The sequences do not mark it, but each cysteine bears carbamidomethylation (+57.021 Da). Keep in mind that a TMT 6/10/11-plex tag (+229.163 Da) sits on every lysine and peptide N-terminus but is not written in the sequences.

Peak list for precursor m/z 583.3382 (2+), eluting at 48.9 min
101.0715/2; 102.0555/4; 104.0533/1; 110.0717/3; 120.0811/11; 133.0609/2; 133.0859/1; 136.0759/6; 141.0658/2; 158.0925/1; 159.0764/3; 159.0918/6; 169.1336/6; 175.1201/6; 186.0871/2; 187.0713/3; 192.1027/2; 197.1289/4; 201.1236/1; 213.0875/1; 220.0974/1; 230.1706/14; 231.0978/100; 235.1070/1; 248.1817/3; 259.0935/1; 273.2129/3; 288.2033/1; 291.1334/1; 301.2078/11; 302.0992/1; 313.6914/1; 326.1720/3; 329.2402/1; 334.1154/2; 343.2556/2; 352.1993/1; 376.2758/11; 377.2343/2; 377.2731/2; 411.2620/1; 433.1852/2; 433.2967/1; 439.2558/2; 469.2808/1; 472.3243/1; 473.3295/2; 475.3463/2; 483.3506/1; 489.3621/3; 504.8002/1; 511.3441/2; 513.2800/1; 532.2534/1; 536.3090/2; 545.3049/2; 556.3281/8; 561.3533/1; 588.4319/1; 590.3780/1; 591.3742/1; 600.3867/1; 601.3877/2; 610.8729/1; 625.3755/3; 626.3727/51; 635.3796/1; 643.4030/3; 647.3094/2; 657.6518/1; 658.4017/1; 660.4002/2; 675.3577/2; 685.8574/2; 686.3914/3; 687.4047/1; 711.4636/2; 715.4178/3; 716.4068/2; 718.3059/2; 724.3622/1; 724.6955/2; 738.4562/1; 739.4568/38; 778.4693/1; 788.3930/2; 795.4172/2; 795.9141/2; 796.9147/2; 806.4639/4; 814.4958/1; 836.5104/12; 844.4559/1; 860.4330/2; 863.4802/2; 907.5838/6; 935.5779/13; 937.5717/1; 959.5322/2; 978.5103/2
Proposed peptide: APLDIPVPD
ID confidence: secure, 98%
Modified residues: only the fixed ones | Chemical formula: C51[13C]4H89N10[15N]O16 | Calculated monoisotopic mass: 1164.6593 Da | Mass error: +2.2 ppm | Matched intensity: 60% | Source protein: Proteasome activator complex subunit 1 (Psme1, Q63797) | Species: Rattus norvegicus | Observed mass: 1164.662 Da | Specificity: one end was not made by the enzyme | Residues the ladder does not order: P2-L3, P8-D9
Fragment matches:
169.1336 internal PV-CO
197.1289 internal PV
213.0875 y2-H2O
230.1706 intact tag
231.0978 y2
273.2129 a1
301.2078 b1
326.1720 internal PLD
439.2558 internal PLDI
483.3506 a3
511.3441 b3
536.3090 internal PLDIP
626.3727 b4
635.3796 internal PLDIPV
711.4636 a5
739.4568 b5
836.5104 b6
907.5838 a7
935.5779 b7

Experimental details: The sample material stems from Rattus norvegicus. Experimental condition: material: adenohypophysis; multiplexed conditions: negative control and GnRH (gonadorelin) treated. Enzyme: trypsin. MS2 spectra: HCD, acquired on Q Exactive HF.